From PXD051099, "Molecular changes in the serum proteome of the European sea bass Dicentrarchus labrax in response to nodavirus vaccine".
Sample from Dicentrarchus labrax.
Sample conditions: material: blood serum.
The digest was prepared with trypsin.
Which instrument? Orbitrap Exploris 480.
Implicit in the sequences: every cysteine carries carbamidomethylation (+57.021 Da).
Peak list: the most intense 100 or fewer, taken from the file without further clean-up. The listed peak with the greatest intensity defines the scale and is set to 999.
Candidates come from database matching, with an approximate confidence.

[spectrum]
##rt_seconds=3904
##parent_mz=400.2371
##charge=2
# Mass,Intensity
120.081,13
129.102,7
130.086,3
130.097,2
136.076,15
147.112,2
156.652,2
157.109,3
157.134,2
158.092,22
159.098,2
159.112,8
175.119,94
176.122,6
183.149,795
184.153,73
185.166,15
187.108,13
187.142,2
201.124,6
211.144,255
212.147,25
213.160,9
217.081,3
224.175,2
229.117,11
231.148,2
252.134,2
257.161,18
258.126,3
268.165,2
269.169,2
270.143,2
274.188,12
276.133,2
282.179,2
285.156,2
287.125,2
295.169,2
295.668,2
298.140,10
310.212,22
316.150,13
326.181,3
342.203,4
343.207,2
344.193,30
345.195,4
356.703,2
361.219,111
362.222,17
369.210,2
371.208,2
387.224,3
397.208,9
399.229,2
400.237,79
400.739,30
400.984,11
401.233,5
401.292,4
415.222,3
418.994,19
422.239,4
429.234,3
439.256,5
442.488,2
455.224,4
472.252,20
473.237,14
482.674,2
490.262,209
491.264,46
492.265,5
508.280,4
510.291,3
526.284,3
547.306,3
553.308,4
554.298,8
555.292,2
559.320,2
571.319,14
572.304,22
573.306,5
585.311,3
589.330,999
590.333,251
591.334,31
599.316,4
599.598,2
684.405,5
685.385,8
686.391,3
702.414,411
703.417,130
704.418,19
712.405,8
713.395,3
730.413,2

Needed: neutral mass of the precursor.
The expression (m/z − 1.00728) × 2 evaluates to 798.460 Da.

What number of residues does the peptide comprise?
Length: 7 residues.

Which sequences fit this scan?
PIVESVR - 0.99

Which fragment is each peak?
- y1-H2O+, 157.109
- y1-NH3+, 158.092
- internal SV-CO, 159.112
- y1+, 175.119
- y1+ isotope, 176.122
- a2+, 183.149
- a2+ isotope, 184.153
- internal IV-CO, 185.166
- internal SV, 187.108
- internal VE-CO, 201.124
- b2+, 211.144
- b2+ isotope, 212.147
- internal IV, 213.160
- internal ES, 217.081
- internal VE, 229.117
- y2-NH3+, 257.161
- y2+, 274.188
- y5++, 295.169
- internal VES-H2O, 298.140
- b3+, 310.212
- internal VES, 316.150
- internal IVE, 342.203
- y3-H2O+, 343.207
- y3-NH3+, 344.193
- y3-NH3+ isotope, 345.195
- y3+, 361.219
- y3+ isotope, 362.222
- parent++, 400.237
- parent++ isotope, 400.739
- internal IVES, 429.234
- b4+, 439.256
- y4-H2O+, 472.252
- y4-NH3+, 473.237
- y4+, 490.262
- y4+ isotope, 491.264
- y4+ 2nd isotope, 492.265
- b5-H2O+, 508.280
- b5+, 526.284
- y5-H2O+, 571.319
- y5-NH3+, 572.304
- y5-NH3+ isotope, 573.306
- y5+, 589.330
- y5+ isotope, 590.333
- y5+ 2nd isotope, 591.334
- y6-H2O+, 684.405
- y6-NH3+, 685.385
- y6-NH3+ isotope, 686.391
- y6+, 702.414
- y6+ isotope, 703.417
- y6+ 2nd isotope, 704.418

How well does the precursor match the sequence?
Against the calculated m/z of 400.2373, the error is -0.4 ppm.